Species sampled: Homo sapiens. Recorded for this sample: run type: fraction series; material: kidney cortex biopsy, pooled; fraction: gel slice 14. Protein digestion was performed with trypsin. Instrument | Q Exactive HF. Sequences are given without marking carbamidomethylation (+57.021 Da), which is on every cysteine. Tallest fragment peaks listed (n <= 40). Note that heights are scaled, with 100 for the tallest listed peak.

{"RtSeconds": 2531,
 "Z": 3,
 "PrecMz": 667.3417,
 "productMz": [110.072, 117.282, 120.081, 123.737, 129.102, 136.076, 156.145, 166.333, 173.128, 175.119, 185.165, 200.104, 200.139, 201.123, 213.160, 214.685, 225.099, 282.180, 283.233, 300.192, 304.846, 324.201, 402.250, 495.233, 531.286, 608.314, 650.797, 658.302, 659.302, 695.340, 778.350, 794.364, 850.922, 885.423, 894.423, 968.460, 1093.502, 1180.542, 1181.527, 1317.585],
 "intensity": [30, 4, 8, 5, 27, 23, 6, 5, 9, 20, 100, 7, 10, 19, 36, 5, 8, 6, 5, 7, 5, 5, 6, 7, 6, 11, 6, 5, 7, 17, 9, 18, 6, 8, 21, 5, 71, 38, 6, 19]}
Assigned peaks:
110.072 imm. H
120.081 imm. F
173.128 int(LS-CO)
175.119 y1
185.165 a2
200.104 int(AQ)
201.123 int(LS)
213.160 b2
225.099 int(HS)
282.180 b3-H2O
300.192 b3
402.250 y3
531.286 y4
650.797 y11-NH3++
659.302 y11++
778.350 y6
794.364 y14++
850.922 y15++
885.423 y16-H2O++
894.423 y16++
1093.502 y9
1180.542 y10
1317.585 y11
ID: VLSIAQAHSPAFSCEQVR, probability 0.99
Molecular formula: C86H138N26O27S; Precursor mass error: +4.4 ppm; Share of listed intensity explained: 75%; Cleavages seen: 10 of 17; From protein: Monocyte differentiation antigen CD14 (CD14, P08571); Residues: 174-191; Observed mass: 1999.003 Da